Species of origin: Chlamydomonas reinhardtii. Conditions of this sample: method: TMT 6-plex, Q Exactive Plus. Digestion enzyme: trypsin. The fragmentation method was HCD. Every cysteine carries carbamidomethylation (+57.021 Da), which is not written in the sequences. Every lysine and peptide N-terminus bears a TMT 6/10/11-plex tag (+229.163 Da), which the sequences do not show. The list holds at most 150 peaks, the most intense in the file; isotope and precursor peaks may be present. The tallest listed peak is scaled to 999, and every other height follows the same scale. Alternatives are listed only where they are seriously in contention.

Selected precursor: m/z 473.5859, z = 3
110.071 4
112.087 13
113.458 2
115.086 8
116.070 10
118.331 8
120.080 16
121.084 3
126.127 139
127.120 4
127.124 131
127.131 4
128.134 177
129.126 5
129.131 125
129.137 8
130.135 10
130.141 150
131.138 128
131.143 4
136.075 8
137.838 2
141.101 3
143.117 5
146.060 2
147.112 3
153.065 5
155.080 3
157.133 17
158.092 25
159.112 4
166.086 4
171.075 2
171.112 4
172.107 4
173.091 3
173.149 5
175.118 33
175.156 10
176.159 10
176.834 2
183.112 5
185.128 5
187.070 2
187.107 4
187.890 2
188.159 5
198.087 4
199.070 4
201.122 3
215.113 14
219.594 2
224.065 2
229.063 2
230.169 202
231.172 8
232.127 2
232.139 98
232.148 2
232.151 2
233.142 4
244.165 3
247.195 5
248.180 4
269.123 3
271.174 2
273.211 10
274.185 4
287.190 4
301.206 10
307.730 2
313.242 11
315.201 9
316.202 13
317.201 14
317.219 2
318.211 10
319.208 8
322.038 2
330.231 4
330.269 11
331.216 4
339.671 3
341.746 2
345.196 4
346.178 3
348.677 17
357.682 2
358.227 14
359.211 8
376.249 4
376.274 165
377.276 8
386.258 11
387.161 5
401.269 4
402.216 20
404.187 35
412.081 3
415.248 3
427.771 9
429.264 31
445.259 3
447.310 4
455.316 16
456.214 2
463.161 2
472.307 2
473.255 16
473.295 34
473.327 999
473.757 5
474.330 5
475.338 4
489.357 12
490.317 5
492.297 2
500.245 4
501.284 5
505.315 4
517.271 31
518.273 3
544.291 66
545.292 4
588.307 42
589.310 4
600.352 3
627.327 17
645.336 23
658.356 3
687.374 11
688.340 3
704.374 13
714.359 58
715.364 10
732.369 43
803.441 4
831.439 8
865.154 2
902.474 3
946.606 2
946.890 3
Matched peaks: y1 +R (175.12), y2 +G (232.14), y4 +GD (404.19), y5 +I (517.27), y6 +A (588.31), y7 +V (687.37), b1 +A (301.21), b2 +G (358.23), b3 +A (429.26), b4 +D (544.29), b5 +T (645.34), b6 +S (732.37), b7 +V (831.44), b8 +A (902.47), y1-NH3 (158.09), y2-NH3 (215.11), y4-NH3 (387.16), y5-NH3 (500.25), b5-H2O (627.33), b6-H2O (714.36), a1 (273.21), a2 (330.23), a3 (401.27), a6 (704.37), a7 (803.44), internal-VA-CO (143.12), internal-AI-CO (157.13), internal-SV-CO (159.11), internal-VA (171.11), internal-AI (185.13), internal-AD (187.07), internal-SV (187.11), imm. R-NH3 (112.09), cleaved tag (230.17), reporter ion (126.13), reporter ion (127.12), reporter ion (127.12), reporter ion (127.13), reporter ion (128.13), reporter ion (129.13), reporter ion (129.13), reporter ion (129.14), reporter ion (130.14), reporter ion (130.14), reporter ion (131.14), reporter ion (131.14), cleaved tag+i (231.17), y2+i (233.14), y5+i (518.27), b4+i (545.29), y6+i (589.31), b6-H2O+i (715.36)
Assignment: AGADTSVAIGDGR, probability 0.99
Modified residues: only the fixed ones
Molecular formula: C55[13C]4H100N17[15N]O22
Monoisotopic mass: 1417.7364 Da
Share of listed intensity explained: 52%
Cleavages seen: 11 of 12
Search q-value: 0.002
Precursor neutral mass: 1417.736 Da
Stretches of unproven order: G10-D11